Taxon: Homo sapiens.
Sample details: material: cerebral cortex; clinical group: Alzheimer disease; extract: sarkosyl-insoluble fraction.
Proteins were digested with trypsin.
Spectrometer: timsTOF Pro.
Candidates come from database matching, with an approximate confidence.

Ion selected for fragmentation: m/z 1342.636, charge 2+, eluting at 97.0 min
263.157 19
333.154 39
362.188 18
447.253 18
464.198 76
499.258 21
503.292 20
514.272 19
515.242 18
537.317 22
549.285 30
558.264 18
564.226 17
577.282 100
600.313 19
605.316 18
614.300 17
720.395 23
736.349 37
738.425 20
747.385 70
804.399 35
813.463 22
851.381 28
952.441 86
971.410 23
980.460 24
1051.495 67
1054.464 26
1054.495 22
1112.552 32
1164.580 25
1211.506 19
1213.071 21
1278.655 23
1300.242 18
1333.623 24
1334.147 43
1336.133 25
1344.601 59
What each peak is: {"b3": 333.154, "b4": 464.198, "a5": 549.285, "b5": 577.282, "y5": 605.316, "y6": 736.349, "b7": 747.385, "b8": 804.399, "y7": 851.381, "y8": 952.441, "y9": 1051.495, "y20++": 1054.495, "y10": 1164.580, "precursor-H2O++": 1333.623, "precursor-NH3++": 1334.147}
Match: NFAMIGLGC(pam)GEGGEIIVTDMDTIEK
Confidence: fairly confident
Explained intensity: 56%
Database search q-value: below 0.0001
Source protein: Ubiquitin-like modifier-activating enzyme 1 (UBA1, P22314)
Location: 486-510
Taxon: Homo sapiens